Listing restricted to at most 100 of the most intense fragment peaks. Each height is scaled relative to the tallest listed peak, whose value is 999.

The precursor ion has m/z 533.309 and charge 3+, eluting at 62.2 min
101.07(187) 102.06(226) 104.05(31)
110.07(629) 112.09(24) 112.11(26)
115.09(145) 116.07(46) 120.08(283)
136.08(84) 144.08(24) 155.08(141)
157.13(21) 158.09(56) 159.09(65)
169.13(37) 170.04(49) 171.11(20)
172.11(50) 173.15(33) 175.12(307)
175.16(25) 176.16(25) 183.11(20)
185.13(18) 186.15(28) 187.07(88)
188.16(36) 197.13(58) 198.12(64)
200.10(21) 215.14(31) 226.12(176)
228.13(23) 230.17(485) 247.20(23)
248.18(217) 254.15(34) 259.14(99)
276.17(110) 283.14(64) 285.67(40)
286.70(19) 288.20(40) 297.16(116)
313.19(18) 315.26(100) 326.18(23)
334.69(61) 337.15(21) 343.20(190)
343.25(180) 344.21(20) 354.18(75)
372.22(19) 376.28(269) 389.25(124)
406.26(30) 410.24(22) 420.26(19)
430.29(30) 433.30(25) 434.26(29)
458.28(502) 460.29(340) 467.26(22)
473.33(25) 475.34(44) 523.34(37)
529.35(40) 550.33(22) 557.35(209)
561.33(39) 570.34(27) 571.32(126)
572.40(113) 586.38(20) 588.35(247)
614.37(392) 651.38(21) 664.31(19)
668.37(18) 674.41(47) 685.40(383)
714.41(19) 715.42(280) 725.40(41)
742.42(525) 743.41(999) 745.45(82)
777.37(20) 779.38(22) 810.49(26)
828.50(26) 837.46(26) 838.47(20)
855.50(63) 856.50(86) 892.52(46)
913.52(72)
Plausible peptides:
1. [+229.1629]-IDVGEIGPQALTR (near certain)
Formula: C67[13C]4H121N18[15N]O22 | Calculated mass: 1596.9038 Da | Backbone bonds with an ion: 12 of 12 | From protein: Hemoglobin subunit epsilon 1 (HBE1, A0A669DNM1) | Location: 19-31
Fragment ions: 175.12 y1, 276.17 y2, 389.25 y3, 460.29 y4, 588.35 y5, 685.40 y6, 343.20 y6^2, 742.42 y7, 855.50 y8, 343.25 b1, 458.28 b2, 557.35 b3, 614.37 b4, 743.41 b5, 856.50 b6, 913.52 b7, 158.09 y1-NH3, 259.14 y2-NH3, 372.22 y3-NH3, 570.34 y5-H2O, 571.32 y5-NH3, 285.67 y5-H2O^2, 668.37 y6-NH3, 334.69 y6-NH3^2, 725.40 b5-H2O, 315.26 a1, 430.29 a2, 529.35 a3, 586.38 a4, 715.42 a5, 828.50 a6, 155.08 int(GP), 157.13 int(AL-CO), 171.11 int(IG), 172.11 int(QA-CO), 185.13 int(AL), 187.07 int(GE), 197.13 int(LT-H2O), 198.12 int(PQ-CO), 200.10 int(QA), 215.14 int(LT), 226.12 int(PQ), 283.14 int(GPQ), 297.16 int(PQA), 313.19 int(QAL), 354.18 int(GPQA), 410.24 int(PQAL), 101.07 imm. Q, 102.06 imm. E, 112.09 imm. R-NH3, 230.17 cleaved tag

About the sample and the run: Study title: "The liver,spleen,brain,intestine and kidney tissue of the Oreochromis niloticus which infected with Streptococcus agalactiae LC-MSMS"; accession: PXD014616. The analysed material came from Oreochromis niloticus niloticus. Sample details: fraction: 10. The protein sample was treated with trypsin for digestion. Instrument: Q Exactive; fragmentation: HCD.